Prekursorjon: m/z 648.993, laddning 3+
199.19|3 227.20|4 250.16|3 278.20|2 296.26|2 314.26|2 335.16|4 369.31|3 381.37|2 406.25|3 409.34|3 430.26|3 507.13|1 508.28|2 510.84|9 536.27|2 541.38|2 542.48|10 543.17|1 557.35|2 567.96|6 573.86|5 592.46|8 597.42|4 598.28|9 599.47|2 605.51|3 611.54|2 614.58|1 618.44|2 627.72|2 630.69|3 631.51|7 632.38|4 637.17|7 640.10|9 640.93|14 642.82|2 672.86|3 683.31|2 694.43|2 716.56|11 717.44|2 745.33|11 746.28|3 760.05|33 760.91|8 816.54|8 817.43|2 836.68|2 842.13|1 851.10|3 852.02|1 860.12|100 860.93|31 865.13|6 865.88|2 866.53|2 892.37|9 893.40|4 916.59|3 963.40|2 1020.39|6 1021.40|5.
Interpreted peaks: {"640.93": "b12++", "716.56": "y13++", "760.05": "y14++", "860.12": "y16++"}
Match: IISISSC(cam)AQSHPSSIAMR [near certain]
Formula: C80H137N25O27S2 | Bond coverage: 4 of 17 | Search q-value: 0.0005

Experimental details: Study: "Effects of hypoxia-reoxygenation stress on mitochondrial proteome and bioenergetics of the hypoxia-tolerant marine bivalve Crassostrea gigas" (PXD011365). Taxon: Magallana gigas. Conditions of this sample: material: gill mitochondria; extract: phosphoprotein-enriched mitochondrial proteins. Protease: trypsin. Fragmented using CID. Fragment tolerance: 0.5 m/z.